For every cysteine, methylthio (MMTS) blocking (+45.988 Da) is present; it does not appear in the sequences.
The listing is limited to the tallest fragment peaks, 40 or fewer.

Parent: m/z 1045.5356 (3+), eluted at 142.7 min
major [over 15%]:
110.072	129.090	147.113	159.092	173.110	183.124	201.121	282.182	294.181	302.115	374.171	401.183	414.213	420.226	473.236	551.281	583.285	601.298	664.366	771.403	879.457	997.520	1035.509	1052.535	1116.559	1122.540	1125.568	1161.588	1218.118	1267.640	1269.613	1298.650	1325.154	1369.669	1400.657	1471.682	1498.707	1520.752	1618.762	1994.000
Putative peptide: VTVWDVGQQQPLTALEAHGDQLQSLSWK [90%]
Modified residues: none; Monoisotopic mass: 3133.5833 Da; Error: +0.5 ppm; Bond coverage: 12 of 27; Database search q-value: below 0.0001; Order not fixed by the main ion series: V1-T2, V3-W4, G7-Q8, P11-L15, G19-L25, S26-W27
Fragment annotation: 1218.118 is y22++, 997.520 is y18++, 282.182 is b3-H2O, 159.092 is imm W, 401.183 is int VWD, 1052.535 is y19-H2O++, 1325.154 is y24++, 601.298 is b5, 1116.559 is y20-H2O++, 1994.000 is y18, 201.121 is b2, 1298.650 is y11, 1267.640 is y23++, 302.115 is int WD, 1125.568 is y20++, 1161.588 is y10, 1369.669 is y12, 420.226 is y3, 583.285 is b5-H2O, 147.113 is y1, 1498.707 is y13, 110.072 is imm H
Likely also present: ATSNVFAMFDQSQIQEFK (2+), giving 294.181 is y2, 473.236 is b5, 551.281 is y4, 664.366 is y5, 879.457 is y7, 1122.540 is y9, 1471.682 is y12

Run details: The sample comes from Gallus gallus. Conditions of this sample: strain: specific-pathogen-free White Leghorn; material: spleen; time: 4 days post-infection. Digestion protease: trypsin. The mass spectrometer was Q Exactive.